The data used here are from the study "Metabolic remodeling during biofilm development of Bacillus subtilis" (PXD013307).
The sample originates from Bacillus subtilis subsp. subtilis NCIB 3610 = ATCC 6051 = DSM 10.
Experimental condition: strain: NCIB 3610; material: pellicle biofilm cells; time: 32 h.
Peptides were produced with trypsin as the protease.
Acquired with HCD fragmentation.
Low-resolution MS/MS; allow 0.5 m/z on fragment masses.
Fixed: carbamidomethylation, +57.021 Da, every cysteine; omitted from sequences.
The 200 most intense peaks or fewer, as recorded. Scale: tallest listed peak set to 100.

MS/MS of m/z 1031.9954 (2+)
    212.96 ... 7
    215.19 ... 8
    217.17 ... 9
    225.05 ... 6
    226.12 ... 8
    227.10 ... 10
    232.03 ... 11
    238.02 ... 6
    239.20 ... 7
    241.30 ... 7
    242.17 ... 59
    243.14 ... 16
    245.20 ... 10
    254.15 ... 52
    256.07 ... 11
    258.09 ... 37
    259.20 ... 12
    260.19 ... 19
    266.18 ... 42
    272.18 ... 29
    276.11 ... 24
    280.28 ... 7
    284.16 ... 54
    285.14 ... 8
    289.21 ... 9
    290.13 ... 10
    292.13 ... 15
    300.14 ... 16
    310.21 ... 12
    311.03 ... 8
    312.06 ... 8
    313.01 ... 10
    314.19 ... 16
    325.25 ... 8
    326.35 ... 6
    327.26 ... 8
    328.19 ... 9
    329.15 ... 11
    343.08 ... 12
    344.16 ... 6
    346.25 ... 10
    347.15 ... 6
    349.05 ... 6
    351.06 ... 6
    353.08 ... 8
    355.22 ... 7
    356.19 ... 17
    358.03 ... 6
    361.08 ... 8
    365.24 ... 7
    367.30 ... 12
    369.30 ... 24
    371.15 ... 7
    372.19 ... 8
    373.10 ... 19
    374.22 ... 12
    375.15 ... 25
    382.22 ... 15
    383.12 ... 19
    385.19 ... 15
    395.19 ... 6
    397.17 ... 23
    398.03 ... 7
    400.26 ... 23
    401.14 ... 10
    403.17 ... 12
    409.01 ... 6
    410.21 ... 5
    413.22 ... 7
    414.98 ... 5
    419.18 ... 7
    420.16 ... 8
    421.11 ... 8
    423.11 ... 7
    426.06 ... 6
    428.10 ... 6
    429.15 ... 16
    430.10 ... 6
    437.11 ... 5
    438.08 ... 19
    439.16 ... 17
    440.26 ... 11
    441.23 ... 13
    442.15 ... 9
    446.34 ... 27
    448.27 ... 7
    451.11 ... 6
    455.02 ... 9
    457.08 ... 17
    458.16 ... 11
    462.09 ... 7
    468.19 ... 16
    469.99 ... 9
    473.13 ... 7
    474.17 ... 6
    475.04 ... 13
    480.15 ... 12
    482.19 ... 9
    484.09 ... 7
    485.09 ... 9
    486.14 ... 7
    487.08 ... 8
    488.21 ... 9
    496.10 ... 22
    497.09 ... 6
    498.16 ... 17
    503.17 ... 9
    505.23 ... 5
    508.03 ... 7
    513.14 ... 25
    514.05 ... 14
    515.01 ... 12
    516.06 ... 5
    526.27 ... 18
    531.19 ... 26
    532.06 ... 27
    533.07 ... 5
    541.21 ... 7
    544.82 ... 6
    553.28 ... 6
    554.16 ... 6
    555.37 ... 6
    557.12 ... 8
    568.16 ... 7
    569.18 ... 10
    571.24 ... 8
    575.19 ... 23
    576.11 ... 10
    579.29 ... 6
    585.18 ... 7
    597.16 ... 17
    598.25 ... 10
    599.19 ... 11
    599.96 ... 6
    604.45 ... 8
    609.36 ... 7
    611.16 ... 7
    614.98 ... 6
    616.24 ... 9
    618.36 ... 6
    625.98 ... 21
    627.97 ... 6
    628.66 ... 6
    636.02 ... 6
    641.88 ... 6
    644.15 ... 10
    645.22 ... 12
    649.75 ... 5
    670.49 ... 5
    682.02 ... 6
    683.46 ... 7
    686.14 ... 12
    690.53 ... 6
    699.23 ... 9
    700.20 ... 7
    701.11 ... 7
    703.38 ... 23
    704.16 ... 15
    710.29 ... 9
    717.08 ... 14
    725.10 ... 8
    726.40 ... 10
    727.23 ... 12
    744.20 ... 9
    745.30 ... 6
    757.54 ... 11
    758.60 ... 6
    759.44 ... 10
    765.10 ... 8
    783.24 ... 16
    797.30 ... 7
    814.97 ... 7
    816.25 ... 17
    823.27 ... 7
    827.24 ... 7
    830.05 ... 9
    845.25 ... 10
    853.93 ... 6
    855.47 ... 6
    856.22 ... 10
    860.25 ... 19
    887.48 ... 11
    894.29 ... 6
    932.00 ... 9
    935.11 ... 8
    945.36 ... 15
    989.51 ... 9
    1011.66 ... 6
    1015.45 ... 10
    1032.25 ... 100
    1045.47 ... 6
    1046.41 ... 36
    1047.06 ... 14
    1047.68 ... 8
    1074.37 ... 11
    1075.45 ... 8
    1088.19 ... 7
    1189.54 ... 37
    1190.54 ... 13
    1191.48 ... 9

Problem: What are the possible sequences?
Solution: GTLQMLTEDEEIQEAVEK
Match confidence: near certain, 99%
Not ruled out: none

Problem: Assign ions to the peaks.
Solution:
- b3-H2O, 254.15
- y10, 1189.54
- b3, 272.18
- y4, 446.34
- b5, 531.19
- b5-H2O, 513.14
- y3, 375.15
- y2, 276.11
- y5, 575.19
- y6, 703.38
- b4, 400.26
- b4-NH3, 383.12
- b4-H2O, 382.22
- y8, 945.36
- y10 isotope, 1190.54
- y5 isotope, 576.11
- b9, 989.51

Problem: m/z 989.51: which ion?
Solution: m/z 989.51, ion b9, the first 9 residues (GTLQMLTED), charge 1+.

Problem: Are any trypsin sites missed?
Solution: No missed sites.

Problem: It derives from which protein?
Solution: Polyketide synthase PksN (pksN, O31782), residues 3117 to 3134.

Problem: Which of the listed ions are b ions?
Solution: b3, b4, b5 and b9.